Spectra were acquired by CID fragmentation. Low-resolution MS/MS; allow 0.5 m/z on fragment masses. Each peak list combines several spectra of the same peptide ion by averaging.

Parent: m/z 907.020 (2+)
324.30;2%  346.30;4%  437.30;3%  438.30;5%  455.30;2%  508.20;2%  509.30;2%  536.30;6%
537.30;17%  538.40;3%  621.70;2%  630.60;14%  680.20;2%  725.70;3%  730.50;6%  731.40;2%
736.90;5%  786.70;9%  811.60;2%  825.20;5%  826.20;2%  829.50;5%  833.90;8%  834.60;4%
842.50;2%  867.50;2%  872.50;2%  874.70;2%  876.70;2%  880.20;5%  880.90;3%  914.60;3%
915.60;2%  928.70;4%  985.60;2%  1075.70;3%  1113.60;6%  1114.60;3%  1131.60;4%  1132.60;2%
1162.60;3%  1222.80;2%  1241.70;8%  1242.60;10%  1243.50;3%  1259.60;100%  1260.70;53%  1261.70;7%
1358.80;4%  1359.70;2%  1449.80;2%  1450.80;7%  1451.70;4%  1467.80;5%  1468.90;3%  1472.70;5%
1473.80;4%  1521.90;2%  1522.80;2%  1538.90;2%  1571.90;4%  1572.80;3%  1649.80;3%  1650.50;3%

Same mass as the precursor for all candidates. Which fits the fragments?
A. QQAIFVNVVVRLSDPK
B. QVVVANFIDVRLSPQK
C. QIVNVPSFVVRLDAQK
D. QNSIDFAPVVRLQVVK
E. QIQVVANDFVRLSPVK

Candidate C, QIVNVPSFVVRLDAQK. Per candidate, the matched b and y ions number 2 for A, 5 for B, 20 for C, 3 for D and 5 for E.

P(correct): 99%
Peak assignments: 324.30: b3-NH3; 346.30: y3; 437.30: b4-H2O; 438.30: b4-NH3; 455.30: b4; 536.30: b5-H2O; 537.30: b5-NH3; 630.60: y11++; 730.50: y6; 731.40: y6 M+1; 736.90: y13++; 786.70: y14++; 811.60: y7-H2O; 829.50: y7; 867.50: b8-H2O; 928.70: y8; 1075.70: y9; 1162.60: y10; 1222.80: b11-NH3; 1241.70: y11-H2O; 1242.60: y11-NH3; 1243.50: y11-NH3 M+1; 1259.60: y11; 1260.70: y11 M+1; 1358.80: y12; 1359.70: y12 M+1; 1449.80: b13-H2O; 1450.80: b13-NH3; 1451.70: b13-NH3 M+1; 1467.80: b13; 1468.90: b13 M+1; 1472.70: y13; 1473.80: y13 M+1; 1521.90: b14-NH3; 1522.80: b14-NH3 M+1; 1538.90: b14; 1571.90: y14; 1572.80: y14 M+1; 1649.80: b15-NH3